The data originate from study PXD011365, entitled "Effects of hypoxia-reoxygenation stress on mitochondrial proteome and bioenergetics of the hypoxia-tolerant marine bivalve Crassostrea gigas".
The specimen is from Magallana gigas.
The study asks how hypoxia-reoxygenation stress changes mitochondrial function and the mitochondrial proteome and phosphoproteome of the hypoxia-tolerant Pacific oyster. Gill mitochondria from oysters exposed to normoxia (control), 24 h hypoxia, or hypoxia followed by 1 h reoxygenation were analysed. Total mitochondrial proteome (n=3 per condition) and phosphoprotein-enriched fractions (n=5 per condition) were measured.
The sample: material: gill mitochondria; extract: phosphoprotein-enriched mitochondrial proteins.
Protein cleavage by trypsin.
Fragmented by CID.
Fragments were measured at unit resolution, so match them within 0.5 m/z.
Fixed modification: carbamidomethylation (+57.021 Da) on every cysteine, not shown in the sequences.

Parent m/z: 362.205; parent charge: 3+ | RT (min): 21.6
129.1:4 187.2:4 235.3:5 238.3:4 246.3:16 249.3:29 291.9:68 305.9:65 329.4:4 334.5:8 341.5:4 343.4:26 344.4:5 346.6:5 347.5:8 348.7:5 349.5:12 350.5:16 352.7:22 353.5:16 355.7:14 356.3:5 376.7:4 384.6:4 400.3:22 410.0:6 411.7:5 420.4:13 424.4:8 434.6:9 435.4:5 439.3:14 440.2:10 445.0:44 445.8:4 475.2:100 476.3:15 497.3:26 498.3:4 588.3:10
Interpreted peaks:
mz,ion
129.1,y1-H2O
238.3,y4^2
246.3,y2
249.3,b5^2
305.9,b6^2
343.4,y6^2 or y9^3
400.3,b4
420.4,b8^2
475.2,y4
476.3,y4 isotope
497.3,b5
498.3,b5 isotope
588.3,y5
Sequence: GKDVPINDVK
Assignment confidence: 90%
Close rivals: none
Theoretical neutral mass: 1083.5924 Da | Intensity explained: 52% | Neutral mass: 1083.593 Da